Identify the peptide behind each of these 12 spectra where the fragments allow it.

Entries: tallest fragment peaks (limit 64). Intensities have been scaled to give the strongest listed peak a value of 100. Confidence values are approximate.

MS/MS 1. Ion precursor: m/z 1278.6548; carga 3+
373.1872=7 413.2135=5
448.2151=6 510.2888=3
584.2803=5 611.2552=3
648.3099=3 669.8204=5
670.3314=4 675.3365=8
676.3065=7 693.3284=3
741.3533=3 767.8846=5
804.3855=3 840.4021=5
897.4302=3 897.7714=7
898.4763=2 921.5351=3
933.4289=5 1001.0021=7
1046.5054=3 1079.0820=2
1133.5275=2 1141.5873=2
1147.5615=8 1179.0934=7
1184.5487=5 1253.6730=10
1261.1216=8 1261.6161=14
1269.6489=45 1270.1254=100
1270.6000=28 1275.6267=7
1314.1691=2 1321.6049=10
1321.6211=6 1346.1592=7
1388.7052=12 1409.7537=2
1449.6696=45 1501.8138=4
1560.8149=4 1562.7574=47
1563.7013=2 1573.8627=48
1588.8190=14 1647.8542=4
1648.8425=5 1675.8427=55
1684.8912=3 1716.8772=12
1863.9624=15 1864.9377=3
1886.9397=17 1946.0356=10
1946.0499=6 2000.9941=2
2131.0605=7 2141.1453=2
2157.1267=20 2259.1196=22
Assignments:
ion	m/z
y4	510.2888
y8	921.5351
y14	1573.8627
y17 +PFQ	1946.0356
y19 +PN	2157.1267
y19++	1079.0820
b7	741.3533
b11	1184.5487
b12 +H	1321.6211
b13 +Q	1449.6696
b14 +L	1562.7574
b15 +L	1675.8427
b17 +PN	1886.9397
b19 +PF	2131.0605
b20 +Q	2259.1196
y15-NH3	1684.8912
b29-H2O++	1588.8190
a15	1647.8542
int(PFQ)	373.1872
int(PNPFQ)	584.2803
Possible sequences:
- DGVTRPDSEVQHQLLPNPFQPGQEQLGLLQSYLK via the M+2 peak (90%)
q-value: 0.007
Measured neutral mass: 3832.943 Da (M+2 peak)
Residues the ladder does not order: D1-D7, S8-Q11, P16-N17, P18-F19, P21-L26, G27-Q30, S31-K34

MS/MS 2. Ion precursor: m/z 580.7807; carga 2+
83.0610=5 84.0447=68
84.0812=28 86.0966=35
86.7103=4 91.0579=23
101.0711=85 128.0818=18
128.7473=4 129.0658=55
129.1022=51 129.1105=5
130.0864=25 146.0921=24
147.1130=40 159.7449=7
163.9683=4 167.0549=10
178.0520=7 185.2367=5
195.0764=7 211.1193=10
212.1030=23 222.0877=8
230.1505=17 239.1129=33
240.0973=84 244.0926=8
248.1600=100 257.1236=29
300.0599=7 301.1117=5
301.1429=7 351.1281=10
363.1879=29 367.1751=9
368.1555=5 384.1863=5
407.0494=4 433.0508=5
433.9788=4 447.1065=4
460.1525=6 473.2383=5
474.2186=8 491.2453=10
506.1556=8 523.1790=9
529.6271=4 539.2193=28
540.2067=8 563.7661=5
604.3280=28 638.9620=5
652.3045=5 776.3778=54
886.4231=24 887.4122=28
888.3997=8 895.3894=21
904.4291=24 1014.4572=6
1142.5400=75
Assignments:
ion	m/z
y1 +K	147.1130
y2 +T	248.1600
y3 +D	363.1879
y4 +Q	491.2453
y5 +L	604.3280
y7 +GD	776.3778
y8 +Q	904.4291
b2 +QQ	257.1236
b9	1014.4572
y1-H2O	129.1022
y1-NH3	130.0864
y2-H2O	230.1505
y4-H2O	473.2383
y4-NH3	474.2186
y8-H2O	886.4231
y8-NH3	887.4122
b2-H2O	239.1129
b2-NH3	240.0973
b3-H2O	367.1751
b3-NH3	368.1555
b5-H2O	539.2193
b5-NH3	540.2067
b6-H2O	652.3045
b8-H2O	895.3894
a1	101.0711
int(QD)	244.0926
int(QGD)	301.1117
Q-NH3 immonium	84.0447
K-NH3 immonium	84.0812
L/I immonium	86.0966
Possible sequences:
- QQQGDLQDTK (99%)
Error: -0.1 ppm
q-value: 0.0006
Measured neutral mass: 1159.547 Da
Residues the ladder does not order: G4-D5

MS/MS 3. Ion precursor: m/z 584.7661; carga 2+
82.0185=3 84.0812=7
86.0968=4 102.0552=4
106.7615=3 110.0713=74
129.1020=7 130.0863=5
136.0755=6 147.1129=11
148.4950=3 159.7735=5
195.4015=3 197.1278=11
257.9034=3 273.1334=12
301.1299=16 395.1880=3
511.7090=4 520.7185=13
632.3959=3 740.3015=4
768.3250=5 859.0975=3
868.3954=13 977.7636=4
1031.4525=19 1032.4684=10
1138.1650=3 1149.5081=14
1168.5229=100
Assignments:
ion	m/z
y1 +K	147.1129
y3 +PE(+21.98)	395.1880
y8	868.3954
y9 +Y	1031.4525
b2 +HY	301.1299
b9++	511.7090
y1-H2O	129.1020
y1-NH3	130.0863
a2	273.1334
parent	1168.5229
int(VP)	197.1278
K-NH3 immonium	84.0812
E immonium	102.0552
H immonium	110.0713
Y immonium	136.0755
Possible sequences:
- HYEGSTVPEK with a sodium ion in place of a proton (+21.982 Da); the site is not settled (40%)
Measured neutral mass: 1167.518 Da

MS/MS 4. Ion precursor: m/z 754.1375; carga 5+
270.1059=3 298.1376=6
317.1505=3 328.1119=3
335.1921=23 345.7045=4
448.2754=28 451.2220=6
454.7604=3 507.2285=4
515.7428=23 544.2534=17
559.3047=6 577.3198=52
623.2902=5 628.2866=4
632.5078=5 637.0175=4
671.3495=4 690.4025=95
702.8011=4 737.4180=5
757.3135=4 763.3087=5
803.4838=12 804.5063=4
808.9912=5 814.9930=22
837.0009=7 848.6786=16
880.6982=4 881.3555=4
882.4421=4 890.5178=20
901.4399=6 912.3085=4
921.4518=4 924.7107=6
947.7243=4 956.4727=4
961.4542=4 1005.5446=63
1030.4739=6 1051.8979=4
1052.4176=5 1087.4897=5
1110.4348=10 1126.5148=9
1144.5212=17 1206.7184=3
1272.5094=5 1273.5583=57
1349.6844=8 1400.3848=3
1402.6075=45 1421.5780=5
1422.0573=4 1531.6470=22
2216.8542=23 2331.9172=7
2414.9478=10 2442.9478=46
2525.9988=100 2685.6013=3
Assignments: none made
Possible sequences: unassigned
Measured neutral mass: 3765.651 Da

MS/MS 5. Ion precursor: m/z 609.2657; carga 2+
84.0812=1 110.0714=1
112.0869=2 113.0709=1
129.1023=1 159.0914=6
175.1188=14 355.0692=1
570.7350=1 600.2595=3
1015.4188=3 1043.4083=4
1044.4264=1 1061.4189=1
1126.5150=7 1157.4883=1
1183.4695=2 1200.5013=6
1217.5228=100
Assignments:
ion	m/z
y1 +R	175.1188
y4 +HHE(+21.98)	600.2595
b8	1043.4083
a8	1015.4188
parent	1217.5228
H immonium	110.0714
R-NH3 immonium	112.0869
W immonium	159.0914
Possible sequences:
- WC(+57.02)ALSHHER with a sodium ion in place of a proton (+21.982 Da); the site is not settled (40%)
Measured neutral mass: 1216.517 Da

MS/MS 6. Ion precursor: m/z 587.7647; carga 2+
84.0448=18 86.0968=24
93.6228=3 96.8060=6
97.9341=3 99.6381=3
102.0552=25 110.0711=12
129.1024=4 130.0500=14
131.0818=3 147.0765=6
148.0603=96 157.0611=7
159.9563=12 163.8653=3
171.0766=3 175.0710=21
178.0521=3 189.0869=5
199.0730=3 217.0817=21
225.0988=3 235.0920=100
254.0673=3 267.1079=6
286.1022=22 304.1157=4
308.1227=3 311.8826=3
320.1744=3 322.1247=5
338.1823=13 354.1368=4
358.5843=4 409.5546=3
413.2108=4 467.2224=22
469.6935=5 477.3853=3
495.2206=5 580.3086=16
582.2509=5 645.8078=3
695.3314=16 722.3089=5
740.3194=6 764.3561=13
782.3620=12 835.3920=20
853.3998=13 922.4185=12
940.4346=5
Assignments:
ion	m/z
y1 +E	148.0603
y2 +S	235.0920
y3 +S	322.1247
b3 +ISH	338.1823
b4 +E	467.2224
b5 +L	580.3086
b6 +D	695.3314
b7 +S	782.3620
b8 +A	853.3998
b9 +S	940.4346
y1-H2O	130.0500
y2-H2O	217.0817
y3-H2O	304.1157
b3-H2O	320.1744
b7-H2O	764.3561
b8-H2O	835.3920
b9-H2O	922.4185
int(SS-CO)	147.0765
int(SS-H2O)	157.0611
int(SS)	175.0710
int(SH)	225.0988
int(HE)	267.1079
int(HELD)	495.2206
E-H2O immonium	84.0448
L/I immonium	86.0968
E immonium	102.0552
H immonium	110.0711
Possible sequences:
- ISHELDSASSE (99%)
Error: -0.1 ppm
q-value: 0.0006
Measured neutral mass: 1173.515 Da
Residues the ladder does not order: I1-H3

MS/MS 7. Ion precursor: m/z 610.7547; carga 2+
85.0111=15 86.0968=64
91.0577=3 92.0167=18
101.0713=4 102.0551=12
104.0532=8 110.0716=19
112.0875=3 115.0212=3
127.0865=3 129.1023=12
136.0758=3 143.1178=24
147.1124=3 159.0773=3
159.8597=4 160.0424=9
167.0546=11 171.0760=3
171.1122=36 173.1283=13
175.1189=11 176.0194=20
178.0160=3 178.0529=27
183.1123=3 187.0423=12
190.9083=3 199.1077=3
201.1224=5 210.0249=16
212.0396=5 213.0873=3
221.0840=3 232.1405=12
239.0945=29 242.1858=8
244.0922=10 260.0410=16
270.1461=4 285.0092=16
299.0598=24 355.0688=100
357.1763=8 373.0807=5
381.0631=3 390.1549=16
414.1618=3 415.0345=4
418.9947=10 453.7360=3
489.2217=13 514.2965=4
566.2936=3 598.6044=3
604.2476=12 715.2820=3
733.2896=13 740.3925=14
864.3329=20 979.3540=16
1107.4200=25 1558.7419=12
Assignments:
ion	m/z
y1 +R	175.1189
y2 +G	232.1405
y7	864.3329
y8 +D	979.3540
y10 +GA	1107.4200
b2 +LG	171.1122
b4 +AD	357.1763
a2	143.1178
int(GAD)	244.0922
L/I immonium	86.0968
E immonium	102.0551
M immonium	104.0532
R-NH3 immonium	112.0875
Possible sequences:
- LGADM(+15.99)ED(-18.01)VC(+57.02)GR (60%)
- LGADM(+15.99)E(-18.01)DVC(+57.02)GR (30%)
Measured neutral mass: 1219.495 Da

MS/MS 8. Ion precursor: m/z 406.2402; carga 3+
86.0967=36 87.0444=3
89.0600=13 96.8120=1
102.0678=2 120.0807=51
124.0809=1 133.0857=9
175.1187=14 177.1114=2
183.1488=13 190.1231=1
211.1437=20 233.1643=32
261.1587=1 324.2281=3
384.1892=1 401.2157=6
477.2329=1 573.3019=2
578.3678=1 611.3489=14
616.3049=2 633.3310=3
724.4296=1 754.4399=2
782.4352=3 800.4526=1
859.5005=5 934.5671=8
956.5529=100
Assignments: none made
Possible sequences: unknown
Measured neutral mass: 1215.699 Da

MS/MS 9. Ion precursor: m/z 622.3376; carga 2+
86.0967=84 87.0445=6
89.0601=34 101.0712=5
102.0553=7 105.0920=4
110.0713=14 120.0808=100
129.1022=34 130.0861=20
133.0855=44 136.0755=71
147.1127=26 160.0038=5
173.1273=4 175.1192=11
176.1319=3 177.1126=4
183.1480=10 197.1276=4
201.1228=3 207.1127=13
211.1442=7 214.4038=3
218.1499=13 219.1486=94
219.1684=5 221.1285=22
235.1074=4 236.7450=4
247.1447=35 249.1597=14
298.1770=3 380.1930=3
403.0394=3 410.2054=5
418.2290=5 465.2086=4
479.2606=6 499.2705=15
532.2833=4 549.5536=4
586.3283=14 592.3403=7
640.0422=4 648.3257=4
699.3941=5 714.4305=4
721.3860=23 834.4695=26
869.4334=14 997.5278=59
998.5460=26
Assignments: none made
Possible sequences: not identified
Measured neutral mass: 1242.661 Da

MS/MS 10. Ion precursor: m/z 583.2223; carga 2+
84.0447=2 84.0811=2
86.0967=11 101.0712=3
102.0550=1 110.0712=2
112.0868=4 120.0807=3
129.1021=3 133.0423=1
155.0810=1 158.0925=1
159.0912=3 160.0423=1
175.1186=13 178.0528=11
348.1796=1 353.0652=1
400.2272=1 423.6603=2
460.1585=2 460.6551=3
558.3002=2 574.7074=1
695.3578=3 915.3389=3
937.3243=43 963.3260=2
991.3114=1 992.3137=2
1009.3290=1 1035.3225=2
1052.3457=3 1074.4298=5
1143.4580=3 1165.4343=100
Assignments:
ion	m/z
y1 +R	175.1186
y6	937.3243
y7 +D	1052.3457
b7	991.3114
y1-NH3	158.0925
y6-H2O++	460.1585
y6-NH3++	460.6551
y7-NH3	1035.3225
a7	963.3260
parent-NH3++	574.7074
parent	1165.4343
Q-NH3 immonium	84.0447
L/I immonium	86.0967
Q immonium	101.0712
R-NH3 immonium	112.0868
C(cam) immonium	133.0423
b7 isotope	992.3137
Possible sequences:
- LDQC(+57.02)YC(+57.02)ER, carrying a sodium ion in place of a proton (+21.982 Da) at an undetermined site (35%)
Measured neutral mass: 1164.430 Da

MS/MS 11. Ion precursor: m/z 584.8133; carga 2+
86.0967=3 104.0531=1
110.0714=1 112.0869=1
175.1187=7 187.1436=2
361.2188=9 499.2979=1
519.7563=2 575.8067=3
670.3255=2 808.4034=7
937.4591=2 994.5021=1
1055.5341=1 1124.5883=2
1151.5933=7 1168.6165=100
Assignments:
ion	m/z
y1 +R	175.1187
y3 +SV	361.2188
y6 +HGD	670.3255
y10	1055.5341
b5	499.2979
b8 +HGD	808.4034
b10 +SV	994.5021
y9-NH3	937.4591
y10-NH3++	519.7563
a2	187.1436
parent-H2O++	575.8067
parent	1168.6165
L/I immonium	86.0967
H immonium	110.0714
R-NH3 immonium	112.0869
Possible sequences:
- ITAGRHGDSVR (90%)
Error: +1.0 ppm
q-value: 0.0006
Measured neutral mass: 1167.612 Da
Residues the ladder does not order: T2-R5, H6-D8, S9-V10

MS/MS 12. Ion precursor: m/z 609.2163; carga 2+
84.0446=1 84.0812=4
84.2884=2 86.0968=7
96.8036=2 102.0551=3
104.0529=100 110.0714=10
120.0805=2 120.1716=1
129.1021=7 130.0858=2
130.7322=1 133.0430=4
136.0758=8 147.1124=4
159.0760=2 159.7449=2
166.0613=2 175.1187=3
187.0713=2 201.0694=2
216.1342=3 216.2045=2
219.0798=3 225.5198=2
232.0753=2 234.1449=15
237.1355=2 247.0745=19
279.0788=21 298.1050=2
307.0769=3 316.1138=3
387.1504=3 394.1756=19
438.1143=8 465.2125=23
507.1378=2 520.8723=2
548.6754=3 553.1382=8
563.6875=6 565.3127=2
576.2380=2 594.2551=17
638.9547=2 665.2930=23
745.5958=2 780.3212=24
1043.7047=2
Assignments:
ion	m/z
y1 +K	147.1124
y2 +S	234.1449
y3 +C(+57.02)	394.1756
y4 +A	465.2125
y5 +E	594.2551
y6 +A	665.2930
y7 +D	780.3212
b2 +C(+39.99)Y	307.0769
b3 +M	438.1143
b4 +D	553.1382
y1-H2O	129.1021
y1-NH3	130.0858
y2-H2O	216.1342
y5-H2O	576.2380
a2	279.0788
int(DA-CO)	159.0760
int(DA)	187.0713
int(MD-CO)	219.0798
int(AC(+57.02))	232.0753
int(MD)	247.0745
int(DAE-H2O)	298.1050
int(DAE)	316.1138
int(DAEA)	387.1504
E-H2O immonium	84.0446
K-NH3 immonium	84.0812
E immonium	102.0551
M immonium	104.0529
C(cam) immonium	133.0430
Y immonium	136.0758
Possible sequences:
- C(+39.99)YMDAEAC(+57.02)SK (75%)
Measured neutral mass: 1216.418 Da

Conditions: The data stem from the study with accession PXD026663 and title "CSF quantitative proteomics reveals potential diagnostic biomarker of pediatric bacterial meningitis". Source organism: Homo sapiens. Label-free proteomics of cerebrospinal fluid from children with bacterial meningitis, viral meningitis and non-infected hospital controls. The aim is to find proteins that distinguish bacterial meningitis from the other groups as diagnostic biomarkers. Proteins were digested with trypsin. Spectrometer: Q Exactive. These are deconvoluted peaks, so an ion of higher charge, the precursor included, can appear at its 1+ m/z.